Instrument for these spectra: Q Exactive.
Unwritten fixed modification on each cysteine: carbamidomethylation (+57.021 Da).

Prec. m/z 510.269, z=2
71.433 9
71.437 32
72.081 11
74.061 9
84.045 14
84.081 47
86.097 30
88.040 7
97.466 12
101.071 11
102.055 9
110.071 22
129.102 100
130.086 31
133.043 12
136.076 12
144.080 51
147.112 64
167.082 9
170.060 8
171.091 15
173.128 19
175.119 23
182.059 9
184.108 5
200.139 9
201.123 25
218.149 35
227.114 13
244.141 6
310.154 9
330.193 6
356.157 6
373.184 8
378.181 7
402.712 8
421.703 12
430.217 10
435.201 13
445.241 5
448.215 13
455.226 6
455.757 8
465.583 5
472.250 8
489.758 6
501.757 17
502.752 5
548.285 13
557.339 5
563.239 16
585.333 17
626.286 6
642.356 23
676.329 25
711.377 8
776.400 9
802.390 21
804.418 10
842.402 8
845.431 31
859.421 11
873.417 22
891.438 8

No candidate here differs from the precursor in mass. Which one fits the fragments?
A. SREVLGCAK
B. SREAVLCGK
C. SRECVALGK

A

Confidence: 0.99
Fragment assignments:
m/z 129.102: y1-H2O
m/z 147.112: y1
m/z 84.081: imm. K-NH3
m/z 218.149: y2
m/z 845.431: a8
m/z 130.086: y1-NH3
m/z 86.097: imm. L/I
m/z 201.123: y2-NH3
m/z 642.356: b6
m/z 873.417: b8
m/z 802.390: b7
m/z 585.333: b5
m/z 501.757: precursor-NH3^2
m/z 84.045: imm. E-H2O
m/z 548.285: y5
m/z 227.114: b2-NH3
m/z 435.201: y4
m/z 133.043: imm. C(cam)
m/z 72.081: imm. V
m/z 430.217: internal VLGC
m/z 200.139: y2-H2O
m/z 102.055: imm. E
m/z 776.400: y7
m/z 373.184: b3
m/z 472.250: b4
m/z 378.181: y3
m/z 356.157: b3-NH3
m/z 244.141: b2
m/z 455.226: b4-NH3
m/z 557.339: a5